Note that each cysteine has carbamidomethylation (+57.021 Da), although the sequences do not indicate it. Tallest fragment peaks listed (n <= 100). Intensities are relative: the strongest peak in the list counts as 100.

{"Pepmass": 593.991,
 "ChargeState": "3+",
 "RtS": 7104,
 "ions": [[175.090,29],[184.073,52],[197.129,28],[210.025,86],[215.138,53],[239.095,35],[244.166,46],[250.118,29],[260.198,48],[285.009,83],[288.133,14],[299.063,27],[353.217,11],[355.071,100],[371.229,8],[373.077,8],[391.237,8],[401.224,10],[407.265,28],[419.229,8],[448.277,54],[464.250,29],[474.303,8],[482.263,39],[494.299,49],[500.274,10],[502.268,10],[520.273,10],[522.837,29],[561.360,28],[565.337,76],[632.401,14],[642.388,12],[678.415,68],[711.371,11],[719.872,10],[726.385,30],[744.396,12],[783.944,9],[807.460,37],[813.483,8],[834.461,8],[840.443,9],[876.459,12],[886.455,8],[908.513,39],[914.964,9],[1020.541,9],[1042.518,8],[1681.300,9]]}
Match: ELKELMQTELASFLK
Estimated confidence: 0.99
Not ruled out: none found
PTMs: none | Elemental formula: C80H134N18O25S | Monoisotopic mass: 1778.9488 Da | Intensity explained: 38% | Bond coverage: 10 of 14 | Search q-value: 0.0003 | Observed mass: 1778.951 Da | Residues whose order the peaks leave open: E1-K3, L5-M6, L14-K15
Peak labels: 260.20 = y2, 407.27 = y3, 494.30 = y4, 565.34 = y5, 678.42 = y6, 807.46 = y7, 908.51 = y8, 371.23 = b3, 500.27 = b4, 744.40 = b6, 353.22 = b3-H2O, 482.26 = b4-H2O, 726.39 = b6-H2O, 215.14 = a2, 419.23 = internal-LASF, 502.27 = internal-KELM

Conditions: The sample was prepared from Salmo salar. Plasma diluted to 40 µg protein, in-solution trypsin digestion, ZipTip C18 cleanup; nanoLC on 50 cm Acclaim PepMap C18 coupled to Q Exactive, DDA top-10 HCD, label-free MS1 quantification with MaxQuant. Recorded for this sample: material: blood plasma. Digestion: trypsin. Source instrument: Q Exactive.